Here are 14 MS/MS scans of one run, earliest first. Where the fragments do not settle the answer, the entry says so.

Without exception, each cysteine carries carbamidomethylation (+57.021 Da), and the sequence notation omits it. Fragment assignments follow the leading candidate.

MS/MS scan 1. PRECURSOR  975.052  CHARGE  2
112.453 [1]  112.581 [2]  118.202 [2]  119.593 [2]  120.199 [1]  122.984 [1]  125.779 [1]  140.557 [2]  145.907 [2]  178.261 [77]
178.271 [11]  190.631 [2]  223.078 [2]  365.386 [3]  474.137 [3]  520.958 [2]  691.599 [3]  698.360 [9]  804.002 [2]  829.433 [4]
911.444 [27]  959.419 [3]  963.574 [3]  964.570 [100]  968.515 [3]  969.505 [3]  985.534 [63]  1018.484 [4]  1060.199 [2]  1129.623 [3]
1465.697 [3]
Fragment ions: none made
Proposed sequence: no reliable match

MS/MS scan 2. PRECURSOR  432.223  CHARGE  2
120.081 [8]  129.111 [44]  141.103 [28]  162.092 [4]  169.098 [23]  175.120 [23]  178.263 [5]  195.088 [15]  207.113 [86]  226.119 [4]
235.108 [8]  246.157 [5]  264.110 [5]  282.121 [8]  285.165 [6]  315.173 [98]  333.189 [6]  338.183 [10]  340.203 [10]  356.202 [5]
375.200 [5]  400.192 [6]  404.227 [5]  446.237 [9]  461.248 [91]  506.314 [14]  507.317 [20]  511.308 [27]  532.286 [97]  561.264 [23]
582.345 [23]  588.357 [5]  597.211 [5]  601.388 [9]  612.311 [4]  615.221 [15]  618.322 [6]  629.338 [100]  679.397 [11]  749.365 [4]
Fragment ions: 120.081 (imm. F) | 141.103 (internal-PA-CO) | 169.098 (internal-PA) | 175.120 (y1) | 207.113 (a2) | 226.119 (internal-PAG) | 235.108 (b2) | 315.173 (y7^2) | 333.189 (y3) | 404.227 (y4) | 461.248 (y5) | 532.286 (y6) | 612.311 (y7-NH3) | 629.338 (y7)
Proposed sequence: SFPAGATGR
Certainty: 0.95
Species: Rhizobium etli | Stretches of unproven order: S1-F2, T7-G8

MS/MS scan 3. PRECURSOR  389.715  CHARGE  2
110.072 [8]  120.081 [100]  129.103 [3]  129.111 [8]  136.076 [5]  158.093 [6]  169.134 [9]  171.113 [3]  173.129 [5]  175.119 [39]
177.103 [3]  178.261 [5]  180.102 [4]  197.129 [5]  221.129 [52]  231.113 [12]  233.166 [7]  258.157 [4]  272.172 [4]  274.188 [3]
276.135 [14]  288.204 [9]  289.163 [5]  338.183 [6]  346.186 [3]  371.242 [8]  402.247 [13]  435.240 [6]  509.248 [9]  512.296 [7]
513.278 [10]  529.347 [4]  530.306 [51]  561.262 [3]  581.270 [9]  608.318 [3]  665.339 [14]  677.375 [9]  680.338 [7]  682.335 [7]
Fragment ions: 136.076 (imm. Y) | 158.093 (y1-NH3) | 171.113 (b2) | 175.119 (y1) | 289.163 (y2) | 346.186 (y3) | 509.248 (y4) | 608.318 (y5) | 665.339 (y6)
Proposed sequence: IGVYGNR
Certainty: 0.95
Species: Rhizobium etli | Stretches of unproven order: none

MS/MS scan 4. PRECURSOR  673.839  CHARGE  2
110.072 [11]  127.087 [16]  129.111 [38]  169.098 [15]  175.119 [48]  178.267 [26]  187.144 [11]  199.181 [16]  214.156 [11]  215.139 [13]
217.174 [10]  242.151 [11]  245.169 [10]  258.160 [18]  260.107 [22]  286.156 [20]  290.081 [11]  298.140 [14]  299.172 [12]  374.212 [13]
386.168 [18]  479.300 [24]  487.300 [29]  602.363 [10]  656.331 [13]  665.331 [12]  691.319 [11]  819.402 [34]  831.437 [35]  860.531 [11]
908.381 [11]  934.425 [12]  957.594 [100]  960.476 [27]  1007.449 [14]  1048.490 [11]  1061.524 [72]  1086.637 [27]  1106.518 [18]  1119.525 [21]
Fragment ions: 175.119 (y1) | 258.160 (a2) | 286.156 (b2) | 602.363 (y6) | 665.331 (precursor-NH3^2) | 831.437 (y9) | 960.476 (y10) | 1061.524 (y11)
Proposed sequence: VWTEGGDTAALAR
Certainty: 0.90
Species: Rhizobium etli | Stretches of unproven order: V1-W2, G5-D7, T8-A12

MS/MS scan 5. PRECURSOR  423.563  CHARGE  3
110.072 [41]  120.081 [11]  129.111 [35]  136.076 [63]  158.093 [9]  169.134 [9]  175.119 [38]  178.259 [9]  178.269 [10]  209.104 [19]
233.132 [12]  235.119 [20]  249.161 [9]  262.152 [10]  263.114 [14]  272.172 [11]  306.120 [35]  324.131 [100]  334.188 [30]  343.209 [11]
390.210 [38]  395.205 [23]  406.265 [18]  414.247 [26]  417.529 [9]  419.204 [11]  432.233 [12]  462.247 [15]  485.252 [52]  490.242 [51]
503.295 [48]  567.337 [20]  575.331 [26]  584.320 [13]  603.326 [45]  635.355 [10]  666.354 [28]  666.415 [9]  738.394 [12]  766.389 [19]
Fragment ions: 120.081 (imm. F) | 136.076 (imm. Y) | 158.093 (y1-NH3) | 175.119 (y1) | 262.152 (y2) | 390.210 (y3) | 419.204 (b3) | 462.247 (a4) | 490.242 (b4) | 503.295 (y4) | 575.331 (a5) | 603.326 (b5) | 666.354 (y5) | 738.394 (a6) | 766.389 (b6)
Proposed sequence: RDFALYLQSR
Certainty: 0.99
Species: Rhizobium etli | Stretches of unproven order: R1-F3

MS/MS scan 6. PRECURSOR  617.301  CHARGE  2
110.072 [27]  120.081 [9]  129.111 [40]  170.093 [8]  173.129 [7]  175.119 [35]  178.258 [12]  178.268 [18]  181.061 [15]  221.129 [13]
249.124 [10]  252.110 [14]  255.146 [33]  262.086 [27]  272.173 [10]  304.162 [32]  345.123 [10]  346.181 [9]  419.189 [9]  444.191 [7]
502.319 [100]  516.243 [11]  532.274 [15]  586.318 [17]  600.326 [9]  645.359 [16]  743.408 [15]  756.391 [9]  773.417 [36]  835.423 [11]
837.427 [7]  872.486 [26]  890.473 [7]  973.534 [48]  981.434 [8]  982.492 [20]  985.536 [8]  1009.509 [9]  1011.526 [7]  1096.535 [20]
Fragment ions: 110.072 (imm. H) | 120.081 (imm. F) | 175.119 (y1) | 252.110 (b2) | 835.423 (y7) | 982.492 (y8) | 1096.535 (y9)
Proposed sequence: HNFANAFWAR
Certainty: 0.80
Likely co-fragmented peptide: NM[+15.9949]TVQILDER (2+), giving 262.086 (b2) | 304.162 (y2) | 419.189 (y3) | 532.274 (y4) | 645.359 (y5) | 773.417 (y6) | 872.486 (y7) | 973.534 (y8)

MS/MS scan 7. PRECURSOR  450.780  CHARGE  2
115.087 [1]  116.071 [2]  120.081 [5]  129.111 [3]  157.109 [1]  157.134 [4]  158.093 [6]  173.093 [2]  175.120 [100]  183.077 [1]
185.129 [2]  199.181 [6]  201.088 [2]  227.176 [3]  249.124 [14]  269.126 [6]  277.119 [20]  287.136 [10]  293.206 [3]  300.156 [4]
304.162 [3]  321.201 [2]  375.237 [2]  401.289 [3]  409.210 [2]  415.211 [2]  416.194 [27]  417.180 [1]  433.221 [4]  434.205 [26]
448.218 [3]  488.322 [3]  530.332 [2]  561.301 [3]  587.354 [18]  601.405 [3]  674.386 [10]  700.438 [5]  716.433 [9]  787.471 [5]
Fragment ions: 157.109 (y1-H2O) | 157.134 (a2) | 158.093 (y1-NH3) | 175.120 (y1) | 185.129 (b2) | 199.181 (internal-LL-CO) | 227.176 (internal-LL) | 300.156 (b3) | 375.237 (y3) | 488.322 (y4) | 601.405 (y5) | 716.433 (y6) | 787.471 (y7)
Proposed sequence: LADLLVTR
Certainty: 0.95
Species: Rhizobium etli | Stretches of unproven order: V6-T7

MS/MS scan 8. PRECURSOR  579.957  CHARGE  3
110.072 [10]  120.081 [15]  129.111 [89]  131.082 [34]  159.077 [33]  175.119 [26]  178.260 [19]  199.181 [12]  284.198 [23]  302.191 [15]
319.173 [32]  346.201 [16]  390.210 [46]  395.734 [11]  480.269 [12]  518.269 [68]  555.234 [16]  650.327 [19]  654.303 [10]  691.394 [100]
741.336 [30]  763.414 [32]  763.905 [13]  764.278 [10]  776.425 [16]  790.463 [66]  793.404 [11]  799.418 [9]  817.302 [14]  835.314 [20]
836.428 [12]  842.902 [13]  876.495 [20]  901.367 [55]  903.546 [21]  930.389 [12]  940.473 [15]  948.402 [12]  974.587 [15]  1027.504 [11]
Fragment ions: none made
Proposed sequence: no confident match

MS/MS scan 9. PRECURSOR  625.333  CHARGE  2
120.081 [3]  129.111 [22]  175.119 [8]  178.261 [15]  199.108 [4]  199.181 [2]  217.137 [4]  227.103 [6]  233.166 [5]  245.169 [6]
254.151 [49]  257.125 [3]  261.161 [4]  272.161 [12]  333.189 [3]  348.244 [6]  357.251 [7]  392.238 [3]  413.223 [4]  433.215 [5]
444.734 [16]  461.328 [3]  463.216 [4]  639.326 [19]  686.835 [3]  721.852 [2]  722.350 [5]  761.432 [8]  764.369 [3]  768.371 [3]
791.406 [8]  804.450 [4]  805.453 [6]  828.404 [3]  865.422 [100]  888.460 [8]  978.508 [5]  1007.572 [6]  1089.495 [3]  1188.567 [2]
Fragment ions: 120.081 (imm. F) | 175.119 (y1) | 199.108 (internal-PE-CO) | 227.103 (internal-PE) | 254.151 (b3-H2O) | 272.161 (b3) | 433.215 (y7^2) | 639.326 (y5) | 768.371 (y6) | 865.422 (y7) | 978.508 (y8)
Proposed sequence: ASLIPEPYFGR
Certainty: 0.95
Species: Rhizobium etli | Stretches of unproven order: A1-L3, P7-G10

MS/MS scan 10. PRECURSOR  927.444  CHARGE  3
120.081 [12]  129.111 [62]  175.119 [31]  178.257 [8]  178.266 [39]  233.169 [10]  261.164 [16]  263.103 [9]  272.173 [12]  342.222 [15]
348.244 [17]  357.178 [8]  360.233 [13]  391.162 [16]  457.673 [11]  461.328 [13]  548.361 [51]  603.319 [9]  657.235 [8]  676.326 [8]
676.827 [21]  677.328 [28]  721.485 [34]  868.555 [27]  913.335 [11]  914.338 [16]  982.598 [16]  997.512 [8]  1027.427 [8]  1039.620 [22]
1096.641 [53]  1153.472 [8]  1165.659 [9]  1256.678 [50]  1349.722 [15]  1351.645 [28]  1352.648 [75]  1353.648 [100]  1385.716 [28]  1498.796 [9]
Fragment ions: none made
Proposed sequence: unknown

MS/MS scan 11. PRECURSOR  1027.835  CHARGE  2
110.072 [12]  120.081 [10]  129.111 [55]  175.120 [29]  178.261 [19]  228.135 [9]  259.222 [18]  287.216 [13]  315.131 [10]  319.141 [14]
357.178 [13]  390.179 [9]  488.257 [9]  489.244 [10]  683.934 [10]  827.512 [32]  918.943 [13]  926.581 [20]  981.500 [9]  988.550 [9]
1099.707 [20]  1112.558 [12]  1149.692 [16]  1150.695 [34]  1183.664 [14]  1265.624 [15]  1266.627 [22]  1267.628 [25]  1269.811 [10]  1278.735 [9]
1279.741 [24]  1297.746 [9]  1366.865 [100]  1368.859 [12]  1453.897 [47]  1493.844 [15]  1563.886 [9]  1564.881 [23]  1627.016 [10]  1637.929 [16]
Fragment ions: none made
Proposed sequence: unassigned

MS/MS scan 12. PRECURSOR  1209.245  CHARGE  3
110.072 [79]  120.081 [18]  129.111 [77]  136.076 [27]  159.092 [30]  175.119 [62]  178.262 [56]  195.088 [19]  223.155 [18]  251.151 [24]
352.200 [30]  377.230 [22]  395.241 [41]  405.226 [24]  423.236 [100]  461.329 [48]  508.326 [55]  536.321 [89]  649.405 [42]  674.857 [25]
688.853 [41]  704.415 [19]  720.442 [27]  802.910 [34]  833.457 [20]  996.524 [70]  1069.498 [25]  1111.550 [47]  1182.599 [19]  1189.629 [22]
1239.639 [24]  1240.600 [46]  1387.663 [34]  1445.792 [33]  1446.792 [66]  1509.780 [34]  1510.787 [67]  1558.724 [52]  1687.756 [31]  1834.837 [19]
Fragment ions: none made
Proposed sequence: unassigned

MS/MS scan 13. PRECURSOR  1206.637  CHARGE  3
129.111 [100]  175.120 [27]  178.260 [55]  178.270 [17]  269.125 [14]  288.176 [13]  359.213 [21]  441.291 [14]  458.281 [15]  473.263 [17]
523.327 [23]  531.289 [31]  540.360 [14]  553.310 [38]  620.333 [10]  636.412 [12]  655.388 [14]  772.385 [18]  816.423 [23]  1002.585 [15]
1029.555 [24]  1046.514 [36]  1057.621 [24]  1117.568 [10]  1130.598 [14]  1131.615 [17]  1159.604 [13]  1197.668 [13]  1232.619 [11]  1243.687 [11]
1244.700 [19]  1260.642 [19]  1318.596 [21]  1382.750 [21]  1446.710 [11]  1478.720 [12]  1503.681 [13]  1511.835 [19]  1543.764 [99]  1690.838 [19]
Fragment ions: none made
Proposed sequence: unassigned

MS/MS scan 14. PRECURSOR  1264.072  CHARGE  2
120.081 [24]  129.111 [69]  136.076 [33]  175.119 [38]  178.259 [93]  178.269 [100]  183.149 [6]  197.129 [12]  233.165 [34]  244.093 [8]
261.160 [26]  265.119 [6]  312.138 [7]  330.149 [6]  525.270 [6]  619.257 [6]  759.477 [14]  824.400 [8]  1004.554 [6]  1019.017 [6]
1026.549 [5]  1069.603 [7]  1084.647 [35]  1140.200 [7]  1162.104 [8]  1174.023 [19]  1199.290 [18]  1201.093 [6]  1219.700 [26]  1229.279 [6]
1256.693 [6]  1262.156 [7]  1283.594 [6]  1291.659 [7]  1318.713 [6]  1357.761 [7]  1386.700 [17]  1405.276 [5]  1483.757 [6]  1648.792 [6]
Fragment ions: none made
Proposed sequence: unassigned

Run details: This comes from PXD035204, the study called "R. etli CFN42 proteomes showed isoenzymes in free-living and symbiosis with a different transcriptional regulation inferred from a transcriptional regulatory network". The specimen is from Rhizobium etli CFN 42. Recorded for this sample: strain: CFN42; material: free-living cells; setting: free-living culture; time: 6 h growth; medium: minimal medium with ammonium chloride and succinate. Enzyme used for proteolysis: trypsin. MS instrument: LTQ | fragmentation: HCD.